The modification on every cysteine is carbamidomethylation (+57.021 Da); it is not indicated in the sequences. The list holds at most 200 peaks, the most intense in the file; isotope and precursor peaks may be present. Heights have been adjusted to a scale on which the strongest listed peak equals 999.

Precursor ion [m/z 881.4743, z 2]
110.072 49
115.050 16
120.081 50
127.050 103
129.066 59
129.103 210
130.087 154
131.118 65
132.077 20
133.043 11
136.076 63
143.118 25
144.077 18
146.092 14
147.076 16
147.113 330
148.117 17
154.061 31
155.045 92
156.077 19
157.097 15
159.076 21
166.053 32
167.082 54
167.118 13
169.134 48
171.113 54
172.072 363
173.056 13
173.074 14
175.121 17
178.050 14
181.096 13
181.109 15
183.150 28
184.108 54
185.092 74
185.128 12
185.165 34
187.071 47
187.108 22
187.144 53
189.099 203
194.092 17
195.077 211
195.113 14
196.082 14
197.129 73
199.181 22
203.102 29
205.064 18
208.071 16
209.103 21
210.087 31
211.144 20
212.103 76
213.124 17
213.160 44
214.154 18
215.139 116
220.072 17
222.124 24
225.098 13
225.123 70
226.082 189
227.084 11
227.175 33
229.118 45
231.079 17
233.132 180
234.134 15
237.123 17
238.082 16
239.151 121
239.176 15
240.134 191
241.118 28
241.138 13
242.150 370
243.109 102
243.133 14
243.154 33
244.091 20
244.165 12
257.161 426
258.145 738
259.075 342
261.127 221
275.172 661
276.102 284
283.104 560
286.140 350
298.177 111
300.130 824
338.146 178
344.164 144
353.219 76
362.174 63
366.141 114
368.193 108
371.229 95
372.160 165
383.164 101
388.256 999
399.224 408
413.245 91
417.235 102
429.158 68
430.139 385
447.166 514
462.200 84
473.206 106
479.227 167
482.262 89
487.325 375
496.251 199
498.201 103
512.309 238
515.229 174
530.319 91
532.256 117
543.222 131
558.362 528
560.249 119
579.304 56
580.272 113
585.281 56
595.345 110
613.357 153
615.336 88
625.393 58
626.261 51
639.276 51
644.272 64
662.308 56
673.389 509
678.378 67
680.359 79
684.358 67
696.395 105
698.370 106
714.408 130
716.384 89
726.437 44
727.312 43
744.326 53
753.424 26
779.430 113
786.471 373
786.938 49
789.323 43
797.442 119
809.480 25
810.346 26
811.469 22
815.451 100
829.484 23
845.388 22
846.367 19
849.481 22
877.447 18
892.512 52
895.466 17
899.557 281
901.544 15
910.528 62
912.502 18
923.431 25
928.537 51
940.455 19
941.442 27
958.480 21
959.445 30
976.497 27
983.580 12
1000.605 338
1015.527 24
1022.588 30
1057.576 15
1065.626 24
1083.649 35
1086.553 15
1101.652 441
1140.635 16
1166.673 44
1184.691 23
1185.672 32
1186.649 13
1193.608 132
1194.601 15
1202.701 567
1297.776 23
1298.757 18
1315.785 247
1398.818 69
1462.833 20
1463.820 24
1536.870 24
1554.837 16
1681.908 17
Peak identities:
147.113,y1 +K
275.172,y2 +Q
388.256,y3 +I
487.325,y4 +V
558.362,y5 +A
673.389,y6 +D
786.471,y7 +I
899.557,y8 +L
1000.605,y9 +T
1101.652,y10 +T
1202.701,y11 +T
1315.785,y12 +L
1462.833,y13 +M[Oxidation]
172.072,b2 +GN
300.130,b3 +Q
447.166,b4 +M[Oxidation]
560.249,b5 +L
129.103,y1-H2O
130.087,y1-NH3
257.161,y2-H2O
258.145,y2-NH3
371.229,y3-NH3
983.580,y9-NH3
1083.649,y10-H2O
1184.691,y11-H2O
1185.672,y11-NH3
1297.776,y12-H2O
1298.757,y12-NH3
1398.818,y13-CH4SO
786.938,y14-H2O++
154.061,b2-H2O
155.045,b2-NH3
283.104,b3-NH3
429.158,b4-H2O
430.139,b4-NH3
496.251,b5-CH4SO
543.222,b5-NH3
644.272,b6-NH3
845.388,b8-H2O
846.367,b8-NH3
959.445,b9-NH3
144.077,a2
532.256,a5
849.481,precursor-CH4SO++
143.118,internal-AV-CO
159.076,internal-DA-CO
171.113,internal-AV
185.092,internal-TT-H2O
185.165,internal-VI-CO
187.071,internal-DA
187.144,internal-LT-CO
197.129,internal-LT-H2O
199.181,internal-LI-CO
203.102,internal-TT
213.160,internal-VI
214.154,internal-IQ-CO
215.139,internal-LT
227.175,internal-LI
229.118,internal-ID
233.132,internal-M[Oxidation]L-CO
242.150,internal-IQ
243.109,internal-NQ
261.127,internal-M[Oxidation]L
276.102,internal-QM[Oxidation]
286.140,internal-DAV
344.164,internal-M[Oxidation]LT-H2O
362.174,internal-M[Oxidation]LT
399.224,internal-IDAV
417.235,internal-LTTT
148.117,y1 isotope
173.074,b2 isotope
234.134,internal-M[Oxidation]L-CO isotope
243.154,internal-IQ isotope
Possible peptides: {"GNQM[Oxidation]LTTTLIDAVIQK": "confident"}
Modified residues: oxidation on M4 | Precursor mass error: -0.1 ppm | Matched intensity: 65% | Bonds covered: 14 of 15 | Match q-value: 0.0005

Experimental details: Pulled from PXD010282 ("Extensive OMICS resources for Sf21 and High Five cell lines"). Organisms in this study: Spodoptera frugiperda and Trichoplusia ni. Sample details: strain: Sf21; material: cells; extract: tryptic peptides, high pH reversed-phase prefractionated; method: MaxQuant Andromeda peak list, HCD FTMS. The peptides result from digestion with trypsin. Fragments with a clear isotope pattern were recalculated as singly charged ions.